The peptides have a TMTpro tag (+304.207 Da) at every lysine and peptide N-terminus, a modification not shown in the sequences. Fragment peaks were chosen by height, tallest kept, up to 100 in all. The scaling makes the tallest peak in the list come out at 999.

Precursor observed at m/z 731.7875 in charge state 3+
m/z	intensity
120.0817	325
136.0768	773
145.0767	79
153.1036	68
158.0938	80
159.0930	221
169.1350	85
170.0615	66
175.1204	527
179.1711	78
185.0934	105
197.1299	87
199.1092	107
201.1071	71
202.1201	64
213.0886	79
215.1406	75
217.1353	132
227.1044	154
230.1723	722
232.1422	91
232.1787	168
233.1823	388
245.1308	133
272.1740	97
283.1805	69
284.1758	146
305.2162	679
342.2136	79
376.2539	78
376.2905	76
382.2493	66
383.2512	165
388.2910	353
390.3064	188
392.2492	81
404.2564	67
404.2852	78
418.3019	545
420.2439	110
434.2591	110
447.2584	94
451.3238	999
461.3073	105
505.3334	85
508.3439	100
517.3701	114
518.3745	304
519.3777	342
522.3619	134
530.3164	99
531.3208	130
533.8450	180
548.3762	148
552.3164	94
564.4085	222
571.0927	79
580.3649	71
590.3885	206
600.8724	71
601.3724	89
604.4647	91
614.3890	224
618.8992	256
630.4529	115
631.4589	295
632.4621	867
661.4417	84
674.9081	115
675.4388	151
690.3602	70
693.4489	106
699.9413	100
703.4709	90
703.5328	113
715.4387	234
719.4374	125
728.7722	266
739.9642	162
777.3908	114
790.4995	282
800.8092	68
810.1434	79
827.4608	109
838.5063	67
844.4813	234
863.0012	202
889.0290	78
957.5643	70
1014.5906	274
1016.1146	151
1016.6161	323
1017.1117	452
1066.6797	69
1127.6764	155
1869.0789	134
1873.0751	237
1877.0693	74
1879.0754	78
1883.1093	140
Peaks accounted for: 451.3238 y1 +K, 614.3890 y2 +Y, 715.4387 y3 +T, 844.4813 y4 +E, 957.5643 y5 +I, 1014.5906 y6 +G, 1127.6764 y7 +L, 418.3019 b1 +L, 505.3334 b2 +S, 1066.6797 b4 +KE, 533.8450 b4^2, 590.3885 b5^2 +L, 618.8992 b6^2 +G, 675.4388 b7^2 +I, 739.9642 b8^2 +E, 827.4608 y4-NH3, 390.3064 a1, 136.0768 imm. Y, 305.2162 tag ion
Peptide matches:
- LSKELGIETYK - 0.99
Calculated mass: 2192.3238 Da | Precursor mass error: +7.7 ppm | Matched intensity: 31% | Backbone bonds with an ion: 9 of 10 | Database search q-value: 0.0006 | Protein: Amine oxidase [flavin-containing] A (Maoa, Q64133) | Protein positions: 80-90 | Measured neutral mass: 2192.341 Da | Order taken from the database: K3-E4

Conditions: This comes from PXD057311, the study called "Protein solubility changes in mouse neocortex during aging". The sample was sourced from Mus musculus. Neocortex tissue fractions run on short gels, in-gel trypsin digestion, TMT 18-plex labelling, pooling, basic pH reverse phase fractionation, nano C18 LC-MS/MS (90 min gradient) in data-dependent HCD mode on an Orbitrap. Sample details: run type: fraction series; material: neocortex; fraction: basic pH fraction 20. The digestion used trypsin. Tandem mass spectra were obtained on Orbitrap Exploris 480 by means of HCD fragmentation.